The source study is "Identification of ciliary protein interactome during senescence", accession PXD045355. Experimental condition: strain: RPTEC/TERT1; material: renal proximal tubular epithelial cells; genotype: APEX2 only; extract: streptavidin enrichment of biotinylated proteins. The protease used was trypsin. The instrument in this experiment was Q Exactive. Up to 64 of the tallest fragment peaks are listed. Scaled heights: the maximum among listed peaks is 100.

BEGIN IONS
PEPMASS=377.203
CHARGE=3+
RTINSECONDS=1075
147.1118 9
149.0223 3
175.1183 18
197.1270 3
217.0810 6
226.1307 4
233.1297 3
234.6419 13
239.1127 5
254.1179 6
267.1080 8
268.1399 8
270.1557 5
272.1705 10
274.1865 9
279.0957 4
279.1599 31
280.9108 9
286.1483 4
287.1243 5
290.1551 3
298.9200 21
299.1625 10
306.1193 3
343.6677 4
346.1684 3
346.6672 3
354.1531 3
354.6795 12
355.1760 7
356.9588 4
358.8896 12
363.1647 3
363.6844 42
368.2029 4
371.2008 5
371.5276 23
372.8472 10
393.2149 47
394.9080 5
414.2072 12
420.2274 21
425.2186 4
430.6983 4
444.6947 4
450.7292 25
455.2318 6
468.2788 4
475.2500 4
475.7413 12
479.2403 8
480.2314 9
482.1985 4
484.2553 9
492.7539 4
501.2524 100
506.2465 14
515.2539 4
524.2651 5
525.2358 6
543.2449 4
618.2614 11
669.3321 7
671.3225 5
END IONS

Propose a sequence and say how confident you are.
KTDVEERPR
Confidence in the match: firm, 99%

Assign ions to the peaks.
175.1183 [y1], 217.0810 [internal-TD], 268.1399 [internal-ER-H2O], 270.1557 [y4-H2O^2], 272.1705 [y2], 279.1599 [y4^2], 286.1483 [internal-ER], 371.2008 [prec-H2O^3], 371.5276 [prec-NH3^3], 393.2149 [y6^2], 450.7292 [y7^2], 501.2524 [y8^2], 669.3321 [y5-NH3]